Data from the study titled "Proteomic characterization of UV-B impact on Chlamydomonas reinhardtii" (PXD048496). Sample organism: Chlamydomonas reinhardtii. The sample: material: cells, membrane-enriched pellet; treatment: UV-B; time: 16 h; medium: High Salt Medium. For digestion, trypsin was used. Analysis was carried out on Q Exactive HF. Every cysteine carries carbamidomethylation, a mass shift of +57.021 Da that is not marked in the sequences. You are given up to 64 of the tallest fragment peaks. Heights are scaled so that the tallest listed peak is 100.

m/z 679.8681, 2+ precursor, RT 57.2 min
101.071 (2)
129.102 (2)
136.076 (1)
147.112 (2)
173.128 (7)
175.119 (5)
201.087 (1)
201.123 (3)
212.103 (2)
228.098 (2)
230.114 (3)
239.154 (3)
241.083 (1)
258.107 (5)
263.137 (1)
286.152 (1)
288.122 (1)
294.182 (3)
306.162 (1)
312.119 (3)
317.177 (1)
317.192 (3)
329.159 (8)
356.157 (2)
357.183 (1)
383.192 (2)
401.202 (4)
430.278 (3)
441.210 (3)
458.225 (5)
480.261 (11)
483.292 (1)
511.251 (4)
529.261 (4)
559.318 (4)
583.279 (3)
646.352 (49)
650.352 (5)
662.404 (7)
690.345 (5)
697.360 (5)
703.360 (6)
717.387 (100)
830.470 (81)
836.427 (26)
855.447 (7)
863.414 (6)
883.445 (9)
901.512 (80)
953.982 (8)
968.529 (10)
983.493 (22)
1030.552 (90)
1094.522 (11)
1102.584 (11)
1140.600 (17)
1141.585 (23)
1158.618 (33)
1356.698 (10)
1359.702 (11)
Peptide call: SLQEALASELAAR
Chance of being right: 99%
Modified residues: none
Elemental formula: C57H99N17O21
Error: +1.1 ppm
Backbone bonds with an ion: 10 of 12
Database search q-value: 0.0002
From protein: ATP synthase gamma chain, chloroplastic (ATPC, P12113)
Taxon: Chlamydomonas reinhardtii
Observed mass: 1357.722 Da
Fragment ions: y_1 175.119 | y_3 317.192 | y_4 430.278 | y_5 559.318 | y_6 646.352 | y_7 717.387 | y_8 830.470 | y_9 901.512 | y_10 1030.552 | y_11 1158.618 | b_2 201.123 | b_4 458.225 | b_5 529.261 | y_11-H2O 1140.600 | y_11-NH3 1141.585 | b_5-H2O 511.251 | a_2 173.128 | internal EA 201.087 | internal QE-CO 230.114 | internal QE 258.107 | internal LASE 401.202 | Q immonium 101.071